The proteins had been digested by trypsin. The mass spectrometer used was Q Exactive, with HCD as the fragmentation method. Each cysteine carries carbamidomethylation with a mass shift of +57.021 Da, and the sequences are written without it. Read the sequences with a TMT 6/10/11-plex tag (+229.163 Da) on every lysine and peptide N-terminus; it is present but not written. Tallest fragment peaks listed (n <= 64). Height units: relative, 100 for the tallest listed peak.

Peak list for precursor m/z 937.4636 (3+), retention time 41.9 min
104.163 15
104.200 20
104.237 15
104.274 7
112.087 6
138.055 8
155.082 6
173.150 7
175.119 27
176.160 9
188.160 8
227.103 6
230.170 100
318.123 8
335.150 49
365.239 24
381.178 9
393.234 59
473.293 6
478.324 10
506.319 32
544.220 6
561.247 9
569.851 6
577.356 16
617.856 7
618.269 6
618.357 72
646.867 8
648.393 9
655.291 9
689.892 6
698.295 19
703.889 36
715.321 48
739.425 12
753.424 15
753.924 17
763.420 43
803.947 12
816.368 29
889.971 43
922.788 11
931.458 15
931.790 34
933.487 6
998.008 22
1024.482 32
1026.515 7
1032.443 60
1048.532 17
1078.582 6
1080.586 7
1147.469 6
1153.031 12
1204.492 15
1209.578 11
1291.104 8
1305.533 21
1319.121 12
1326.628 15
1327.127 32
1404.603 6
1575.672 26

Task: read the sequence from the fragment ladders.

The precursor ion at m/z 937.4636 carries charge 3+, so its neutral mass is 2809.369 Da.

y ions: C-terminus first, starting mass water plus a proton (19.018):
y1 175.119: +156.101 = R
y2 335.150: +160.031 = C(+57.02)
y4 561.247: +226.097 = a gap that fits E + P (order open)
y5 618.269: +57.022 = G
y6 715.321: +97.052 = P
y7 816.368: +101.047 = T
y9 1032.443: +216.075 = a gap that fits D + T, or E + S (order open)
y10 1147.469: +115.026 = D
y11 1204.492: +57.023 = G
y12 1305.533: +101.041 = T
y13 1404.603: +99.070 = V
y15 1575.672: +171.069 = a gap that fits G + N (order open)
What is left from the last y ion to MH+: 1234.70 = residues left unassigned

b series, read from the N-terminus, beginning at a proton (1.007):
b1 393.234: +392.227 = Y with the terminal +229.16
b2 506.319: +113.085 = L/I
b3 577.356: +71.037 = A
b4 648.393: +71.037 = A
b5 763.420: +115.027 = D

Across the two ladders, b 763.420 to the complement of y 1575.672: 472.29 = a gap that fits D + K(+229.16) (order open)

Reading, N- to C-terminus: YLAAD(472.29 Da)(171.069 Da)VTGD(216.075 Da)TPG(226.097 Da)CR (unresolved stretches are given as masses). L stands for leucine or isoleucine, which have the same mass.

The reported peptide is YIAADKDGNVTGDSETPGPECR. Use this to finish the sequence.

The gap of 472.29 is K(tmt)D, calculated 472.285.
The gap of 171.069 is GN, calculated 171.064.
The gap of 216.075 is SE, calculated 216.075.
The gap of 226.097 is PE, calculated 226.095.
The peptide's calculated mass is 2809.359 Da.

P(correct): 0.99
Assigned peaks:
ion	m/z
R-NH3 immonium	112.09
internal PG	155.08
y1	175.12
internal PE	227.10
whole tag	230.17
y2-NH3	318.12
y2	335.15
a1	365.24
internal PGPE	381.18
b1	393.23
internal DK	473.29
a2	478.32
b2	506.32
y4-NH3	544.22
y4	561.25
b3	577.36
y5	618.27
b7 2+	618.36
b8 2+	646.87
b4	648.39
y6-NH3	698.30
b9 2+	703.89
y6	715.32
b10 2+	753.42
b10 2+ isotope	753.92
b5	763.42
b11 2+	803.95
y7	816.37
b13 2+	889.97
precursor-H2O 3+	931.46
precursor-NH3 3+	931.79
b14 2+	933.49
b15 2+	998.01
y17 2+	1024.48
y9	1032.44
b16 2+	1048.53
y10	1147.47
y20 2+	1153.03
y11	1204.49
y21 2+	1209.58
y12	1305.53
y13	1404.60
y15	1575.67